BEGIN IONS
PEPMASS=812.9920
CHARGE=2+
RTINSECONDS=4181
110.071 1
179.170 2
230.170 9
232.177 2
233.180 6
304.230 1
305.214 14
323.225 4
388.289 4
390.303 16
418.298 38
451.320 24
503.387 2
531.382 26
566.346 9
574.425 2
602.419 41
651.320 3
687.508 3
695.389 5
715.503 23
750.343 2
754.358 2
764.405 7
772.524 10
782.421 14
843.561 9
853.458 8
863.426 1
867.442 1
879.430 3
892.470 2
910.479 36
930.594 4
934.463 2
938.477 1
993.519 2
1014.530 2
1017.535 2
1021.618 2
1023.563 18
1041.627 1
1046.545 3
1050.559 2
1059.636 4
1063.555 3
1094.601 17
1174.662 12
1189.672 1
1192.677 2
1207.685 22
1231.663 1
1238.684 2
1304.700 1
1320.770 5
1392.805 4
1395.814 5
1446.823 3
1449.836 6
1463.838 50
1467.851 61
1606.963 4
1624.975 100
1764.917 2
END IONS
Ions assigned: 1624.975 prec; 602.419 b3; 418.298 b1; 531.382 b2; 451.320 y1; 1207.685 y9; 1023.563 y7; 1094.601 y8; 390.303 a1; 305.214 tag ion; 1174.662 b9; 566.346 y2; 695.389 y3; 930.594 b7; 1059.636 b8; 574.425 a3; 503.387 a2; 1189.672 y9-H2O; 1041.627 b8-H2O
Rank 1: [TMTpro]-LLAGGLTEDK[TMTpro]
Confidence: weak
Competing matches: [TMTpro]-LALGGLTEDK[TMTpro], very weak; [TMTpro]-LALGLGTEDK[TMTpro], very weak
These differ by one swap of neighbours.
Observed mass: 1623.969 Da

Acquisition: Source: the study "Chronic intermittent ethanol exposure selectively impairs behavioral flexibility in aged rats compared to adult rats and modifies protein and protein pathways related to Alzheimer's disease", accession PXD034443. The sample originates from Rattus norvegicus. Sample details: material: hippocampus; time: aged (70 weeks old at start); tmt mix: ethanol gavage and water gavage rats; fraction: 11. The proteins had been digested by trypsin. The peptides were measured on Q Exactive HF.